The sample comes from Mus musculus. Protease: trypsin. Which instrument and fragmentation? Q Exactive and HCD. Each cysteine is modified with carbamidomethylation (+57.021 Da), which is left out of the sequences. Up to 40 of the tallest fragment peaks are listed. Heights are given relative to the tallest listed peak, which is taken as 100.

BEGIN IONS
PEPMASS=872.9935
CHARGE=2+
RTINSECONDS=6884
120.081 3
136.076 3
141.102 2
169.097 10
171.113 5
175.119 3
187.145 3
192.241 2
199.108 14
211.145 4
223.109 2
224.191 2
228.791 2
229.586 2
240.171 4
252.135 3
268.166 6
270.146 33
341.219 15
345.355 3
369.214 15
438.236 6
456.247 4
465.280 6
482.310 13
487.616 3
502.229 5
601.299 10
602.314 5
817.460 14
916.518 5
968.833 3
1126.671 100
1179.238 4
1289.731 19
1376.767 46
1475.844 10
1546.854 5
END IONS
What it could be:
#1 TPAVSYPLVTSFPPLR - 99%
PTMs: none
Molecular formula: C83H129N19O22
Mass error: +9.4 ppm
Matched intensity: 90%
Backbone bonds with an ion: 9 of 15
Source protein: Linker for activation of T-cells family member 1 (Lat, O54957)
Position in protein: 62-77
Taxon: Mus musculus
Neutral mass: 1743.972 Da
Residues whose order the peaks leave open: T1-P2, P7-L8, T10-F12, P13-L15
Fragment matches:
y1 +R: 175.119
y4 +PPL: 482.310
y7 +TSF: 817.460
y8 +V: 916.518
y10 +PL: 1126.671
y11 +Y: 1289.731
y12 +S: 1376.767
y13 +V: 1475.844
y14 +A: 1546.854
b2 +TP: 199.108
b3 +A: 270.146
b4 +V: 369.214
b5 +S: 456.247
y4-NH3: 465.280
b3-H2O: 252.135
b5-H2O: 438.236
b6-H2O: 601.299
a2: 171.113
a4: 341.219
PA-CO internal: 141.102
PA internal: 169.097
PL internal: 211.145
PAV internal: 268.166
F immonium: 120.081
Y immonium: 136.076